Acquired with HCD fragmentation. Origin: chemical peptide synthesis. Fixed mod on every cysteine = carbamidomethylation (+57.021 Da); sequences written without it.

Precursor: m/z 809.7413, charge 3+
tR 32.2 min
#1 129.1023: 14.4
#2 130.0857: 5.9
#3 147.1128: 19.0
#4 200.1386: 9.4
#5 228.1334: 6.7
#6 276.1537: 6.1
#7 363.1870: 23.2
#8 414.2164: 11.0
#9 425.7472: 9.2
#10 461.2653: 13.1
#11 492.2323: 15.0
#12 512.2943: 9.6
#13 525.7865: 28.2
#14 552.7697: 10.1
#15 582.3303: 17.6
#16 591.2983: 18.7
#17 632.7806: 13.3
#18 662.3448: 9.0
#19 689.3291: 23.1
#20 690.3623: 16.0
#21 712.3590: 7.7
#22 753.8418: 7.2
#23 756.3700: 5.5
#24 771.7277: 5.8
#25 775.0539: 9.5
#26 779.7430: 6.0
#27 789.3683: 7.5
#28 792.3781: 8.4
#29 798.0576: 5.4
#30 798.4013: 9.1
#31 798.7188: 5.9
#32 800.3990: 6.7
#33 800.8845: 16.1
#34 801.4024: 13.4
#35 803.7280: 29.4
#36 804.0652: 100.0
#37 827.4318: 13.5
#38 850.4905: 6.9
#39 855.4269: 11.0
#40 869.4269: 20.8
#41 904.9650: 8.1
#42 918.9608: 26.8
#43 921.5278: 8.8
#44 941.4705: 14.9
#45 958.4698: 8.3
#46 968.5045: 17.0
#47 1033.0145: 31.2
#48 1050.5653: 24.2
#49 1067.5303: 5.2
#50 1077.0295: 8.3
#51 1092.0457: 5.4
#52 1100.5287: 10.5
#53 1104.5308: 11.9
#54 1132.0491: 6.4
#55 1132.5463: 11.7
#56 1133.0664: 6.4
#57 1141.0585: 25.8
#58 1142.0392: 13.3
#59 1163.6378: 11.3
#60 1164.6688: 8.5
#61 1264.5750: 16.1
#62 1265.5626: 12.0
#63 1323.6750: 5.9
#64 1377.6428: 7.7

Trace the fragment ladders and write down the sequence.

Precursor at m/z 809.7413 and 3+, hence neutral mass 2426.202 Da.

With water plus a proton (19.018) as the starting point, the y ladder from the C-terminus reads:
y1 147.1128: +128.0950 = K
y2 276.1537: +129.0409 = E
y3 363.1870: +87.0333 = S
y4 492.2323: +129.0453 = E
y5 591.2983: +99.0660 = V
y6 690.3623: +99.0640 = V
y7 827.4318: +137.0695 = H
y8 941.4705: +114.0387 = N
y9 1104.5308: +163.0603 = Y
y10 1264.5750: +160.0442 = C(+57.02)
y11 1377.6428: +113.0678 = L/I
The whole peptide (MH+) lies 1049.57 above the last y ion, matching a gap of unknown composition

From a start of one proton (1.007), the b ions read from the N-terminal end:
b2 228.1334: +227.1261 = a mass that would fit A + R, or L/I + N, or Q + V
b4 512.2943: +284.1609 = a mass that would fit Q + R
b 850.4905: +338.1962 = a gap of unknown composition
b 921.5278: +71.0373 = A
b 1050.5653: +129.0375 = E
b 1163.6378: +113.0725 = L/I
b 1323.6750: +160.0372 = C(+57.02)

Result: {227.1261}{284.1609}{338.1962}AELCYNHVVESEK, incomplete where a mass is shown. I and L are not distinguished.

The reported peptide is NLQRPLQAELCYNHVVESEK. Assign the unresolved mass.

227.1261 Da is NL, whose residues add up to 227.127.
284.1609 Da is QR, whose residues add up to 284.160.
338.1962 Da is PLQ, whose residues add up to 338.195.
Total: 2426.201 Da calculated, 2426.202 Da from the precursor.

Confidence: confident
Peak identities: 129.1023 -> y1-H2O, 130.0857 -> y1-NH3, 147.1128 -> y1, 200.1386 -> a2, 228.1334 -> b2, 276.1537 -> y2, 363.1870 -> y3, 414.2164 -> y7++, 425.7472 -> b7++, 461.2653 -> b8++, 492.2323 -> y4, 512.2943 -> b4, 525.7865 -> b9++, 552.7697 -> y9++, 582.3303 -> b10++, 591.2983 -> y5, 632.7806 -> y10++, 662.3448 -> b11++, 689.3291 -> y11++, 690.3623 -> y6, 753.8418 -> y12++, 771.7277 -> y19+++, 789.3683 -> y13++, 792.3781 -> b13-NH3++, 800.8845 -> b13++, 803.7280 -> p-H2O+++, 804.0652 -> p-NH3+++, 827.4318 -> y7, 850.4905 -> b7, 869.4269 -> b14++, 918.9608 -> b15++, 921.5278 -> b8, 941.4705 -> y8, 958.4698 -> y16++, 968.5045 -> b16++, 1033.0145 -> b17++, 1050.5653 -> b9, 1067.5303 -> b18-H2O++, 1092.0457 -> y18-NH3++, 1100.5287 -> y18++, 1104.5308 -> y9, 1132.0491 -> b19-H2O++, 1132.5463 -> b19-NH3++, 1141.0585 -> b19++, 1163.6378 -> b10, 1264.5750 -> y10, 1323.6750 -> b11, 1377.6428 -> y11